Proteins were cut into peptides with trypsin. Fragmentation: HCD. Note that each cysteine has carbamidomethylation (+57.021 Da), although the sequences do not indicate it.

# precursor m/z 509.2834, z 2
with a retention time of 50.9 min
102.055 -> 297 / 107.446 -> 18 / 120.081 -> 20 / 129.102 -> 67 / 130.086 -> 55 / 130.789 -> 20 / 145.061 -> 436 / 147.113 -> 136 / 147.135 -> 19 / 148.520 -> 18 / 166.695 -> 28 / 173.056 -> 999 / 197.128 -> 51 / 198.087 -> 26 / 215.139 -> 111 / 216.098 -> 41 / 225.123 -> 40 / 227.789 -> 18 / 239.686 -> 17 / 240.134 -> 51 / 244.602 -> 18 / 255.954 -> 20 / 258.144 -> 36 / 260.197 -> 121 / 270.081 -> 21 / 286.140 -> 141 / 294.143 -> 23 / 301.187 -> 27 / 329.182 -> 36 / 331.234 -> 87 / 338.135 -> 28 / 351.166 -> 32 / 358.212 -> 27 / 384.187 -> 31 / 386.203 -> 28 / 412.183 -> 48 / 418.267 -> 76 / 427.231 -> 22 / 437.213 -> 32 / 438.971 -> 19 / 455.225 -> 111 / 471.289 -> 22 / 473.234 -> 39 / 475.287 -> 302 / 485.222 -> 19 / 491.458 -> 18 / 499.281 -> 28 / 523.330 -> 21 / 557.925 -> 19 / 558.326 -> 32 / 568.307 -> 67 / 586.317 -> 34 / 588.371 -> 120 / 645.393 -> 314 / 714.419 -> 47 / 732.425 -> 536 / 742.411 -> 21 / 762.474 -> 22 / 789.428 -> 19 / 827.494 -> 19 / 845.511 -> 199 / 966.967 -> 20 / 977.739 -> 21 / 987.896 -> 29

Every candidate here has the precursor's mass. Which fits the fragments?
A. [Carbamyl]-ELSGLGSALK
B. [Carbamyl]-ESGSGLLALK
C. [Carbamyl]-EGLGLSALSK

A; [Carbamyl]-ELSGLGSALK.

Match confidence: secure, 99%
Fragment annotation:
147.113 y1
260.197 y2
331.234 y3
418.267 y4
475.287 y5
588.371 y6
645.393 y7
732.425 y8
845.511 y9
173.056 b1
286.140 b2
129.102 y1-H2O
130.086 y1-NH3
714.419 y8-H2O
827.494 y9-H2O
412.183 b4-H2O
145.061 a1
258.144 a2
198.087 int GSA-H2O
216.098 int GSA
329.182 int LGSA
102.055 immonium E